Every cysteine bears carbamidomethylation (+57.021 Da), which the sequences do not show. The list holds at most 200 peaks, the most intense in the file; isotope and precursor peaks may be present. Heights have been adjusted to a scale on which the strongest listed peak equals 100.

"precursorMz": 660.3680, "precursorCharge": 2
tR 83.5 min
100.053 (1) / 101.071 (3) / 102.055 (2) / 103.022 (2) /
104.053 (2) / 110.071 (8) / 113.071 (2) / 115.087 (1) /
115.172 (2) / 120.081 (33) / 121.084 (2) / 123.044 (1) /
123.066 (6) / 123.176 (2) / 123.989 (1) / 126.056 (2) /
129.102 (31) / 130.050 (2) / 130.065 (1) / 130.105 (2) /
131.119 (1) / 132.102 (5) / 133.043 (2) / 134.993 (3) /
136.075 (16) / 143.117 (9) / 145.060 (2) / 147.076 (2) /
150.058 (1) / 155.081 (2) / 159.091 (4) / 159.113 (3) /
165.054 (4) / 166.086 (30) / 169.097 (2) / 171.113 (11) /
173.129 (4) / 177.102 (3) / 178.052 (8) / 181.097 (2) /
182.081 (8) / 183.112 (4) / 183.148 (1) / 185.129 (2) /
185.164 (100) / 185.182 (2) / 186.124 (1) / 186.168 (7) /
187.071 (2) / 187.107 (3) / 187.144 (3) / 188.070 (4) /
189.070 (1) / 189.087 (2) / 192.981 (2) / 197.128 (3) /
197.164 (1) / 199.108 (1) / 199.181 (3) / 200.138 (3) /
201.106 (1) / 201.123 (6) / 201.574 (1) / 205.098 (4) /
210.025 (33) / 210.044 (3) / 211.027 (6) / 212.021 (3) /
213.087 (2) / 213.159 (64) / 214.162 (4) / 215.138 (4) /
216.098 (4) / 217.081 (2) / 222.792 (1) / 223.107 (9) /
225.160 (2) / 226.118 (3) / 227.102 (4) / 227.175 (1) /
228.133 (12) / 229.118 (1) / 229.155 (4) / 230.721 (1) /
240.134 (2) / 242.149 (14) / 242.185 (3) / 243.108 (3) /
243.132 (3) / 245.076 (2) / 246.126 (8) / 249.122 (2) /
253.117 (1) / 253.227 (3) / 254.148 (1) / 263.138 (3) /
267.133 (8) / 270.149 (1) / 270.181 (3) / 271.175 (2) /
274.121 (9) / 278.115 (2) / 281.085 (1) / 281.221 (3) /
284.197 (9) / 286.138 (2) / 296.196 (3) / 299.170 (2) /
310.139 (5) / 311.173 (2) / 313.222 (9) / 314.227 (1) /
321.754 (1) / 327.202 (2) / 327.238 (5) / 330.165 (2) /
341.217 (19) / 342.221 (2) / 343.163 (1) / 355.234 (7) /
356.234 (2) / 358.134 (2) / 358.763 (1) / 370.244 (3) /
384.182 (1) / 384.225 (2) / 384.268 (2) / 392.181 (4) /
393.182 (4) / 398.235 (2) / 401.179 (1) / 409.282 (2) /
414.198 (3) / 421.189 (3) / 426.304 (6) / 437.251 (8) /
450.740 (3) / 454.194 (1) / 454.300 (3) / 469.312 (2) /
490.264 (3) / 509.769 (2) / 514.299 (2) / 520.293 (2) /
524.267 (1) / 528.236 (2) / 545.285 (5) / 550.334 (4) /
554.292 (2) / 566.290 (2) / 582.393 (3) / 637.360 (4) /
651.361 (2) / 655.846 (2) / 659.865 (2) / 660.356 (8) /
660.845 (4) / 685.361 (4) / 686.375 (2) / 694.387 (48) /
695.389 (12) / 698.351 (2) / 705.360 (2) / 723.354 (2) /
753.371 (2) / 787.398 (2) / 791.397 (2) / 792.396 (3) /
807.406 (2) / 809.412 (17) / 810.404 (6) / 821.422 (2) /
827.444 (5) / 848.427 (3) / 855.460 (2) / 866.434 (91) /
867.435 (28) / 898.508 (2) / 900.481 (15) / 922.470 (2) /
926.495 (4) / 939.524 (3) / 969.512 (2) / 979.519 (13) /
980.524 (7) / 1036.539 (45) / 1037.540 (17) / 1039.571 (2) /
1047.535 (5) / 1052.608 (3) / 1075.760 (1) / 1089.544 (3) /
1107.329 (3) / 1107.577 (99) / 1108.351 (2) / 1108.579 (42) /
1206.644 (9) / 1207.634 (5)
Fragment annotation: 185.16 a2, 1107.58 y11, 866.43 y8, 213.16 b2, 694.39 y6, 1036.54 y10, 1108.58 y11 M+1, 867.44 y8 M+1, 341.22 b4, 1037.54 y10 M+1, 809.41 y7, 136.08 immonium Y, 242.15 int(AGL), 979.52 y9, 695.39 y6 M+1, 228.13 int(VAG), 171.11 int(VA), 284.20 b3, 313.22 a4, 1206.64 y12, 143.12 int(VA-28), 182.08 y1, 437.25 y3, 186.17 a2 M+1, 980.52 y9 M+1, 426.30 a5, 201.12 int(SI), 545.29 y11-18^2, 637.36 y5, 550.33 y4, 173.13 int(SI-28), 214.16 b2 M+1, 183.11 int(SI-18), 454.30 b5, 490.26 y9^2, 263.14 y2-18, 848.43 y8-18, 299.17 int(AGLG), 286.14 int(LGD), 145.06 int(GS), 342.22 b4 M+1, 651.36 p-18^2, 791.40 y7-18, 520.29 b11^2, 509.77 y10-18^2, 554.29 y11^2, 314.23 a4 M+1, 343.16 int(GLGD)
Peptide candidates:
* IVAGLGDGSIRVY (99%)
Elemental formula: C59H98N16O18 | Calculated mass: 1318.7245 Da | Mass error: -2.3 ppm | Share of listed intensity explained: 59% | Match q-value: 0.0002 | Protein match: Regulatory-associated protein of mTOR (RPTOR, Q8N122) | Precursor neutral mass: 1318.721 Da
Likely interfering peptide: IKQVLNQDLTF, charge 2, m/z 659.87; its peaks: 166.09 y1, 242.19 b2, 267.13 y2, 370.24 b3, 469.31 b4, 582.39 b5, 939.52 b8, 1052.61 b9

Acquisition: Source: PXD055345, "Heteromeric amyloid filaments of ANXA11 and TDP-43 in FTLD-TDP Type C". The origin of the sample is Homo sapiens. Recorded for this sample: material: prefrontal cortex, sarkosyl-insoluble filament extract; clinical group: FTLD-TDP type C; extract: sarkosyl-insoluble, chymotrypsin digest; fraction: 1. Peptides were generated by digestion with chymotrypsin. Recorded with HCD fragmentation (instrument: Q Exactive Plus).